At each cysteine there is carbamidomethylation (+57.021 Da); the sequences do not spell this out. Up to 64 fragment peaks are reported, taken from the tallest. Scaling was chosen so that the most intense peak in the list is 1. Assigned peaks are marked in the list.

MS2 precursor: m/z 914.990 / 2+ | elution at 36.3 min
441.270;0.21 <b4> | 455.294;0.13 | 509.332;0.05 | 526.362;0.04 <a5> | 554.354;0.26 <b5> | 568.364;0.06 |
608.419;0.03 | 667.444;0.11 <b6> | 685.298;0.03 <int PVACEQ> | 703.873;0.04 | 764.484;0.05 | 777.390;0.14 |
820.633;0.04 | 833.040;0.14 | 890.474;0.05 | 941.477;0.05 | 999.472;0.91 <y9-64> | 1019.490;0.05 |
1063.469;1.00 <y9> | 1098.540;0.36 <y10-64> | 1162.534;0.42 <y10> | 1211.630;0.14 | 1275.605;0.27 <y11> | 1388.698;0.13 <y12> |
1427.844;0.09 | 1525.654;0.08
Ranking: {"IVVELIVPVACEQGM(ox)R": 0.90}
Modified residues: oxidation on M15
Formula: C79H137N21O24S2
Share of listed intensity explained: 77%
Bonds covered: 4 of 15
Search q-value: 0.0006
Precursor neutral mass: 1827.965 Da

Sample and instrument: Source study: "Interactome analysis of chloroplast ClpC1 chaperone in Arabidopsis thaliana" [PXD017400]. Sample origin: Arabidopsis thaliana. Recorded for this sample: material: rosette leaf, StrepTactin affinity eluate. Proteolytic enzyme: trypsin. Acquired on Q Exactive.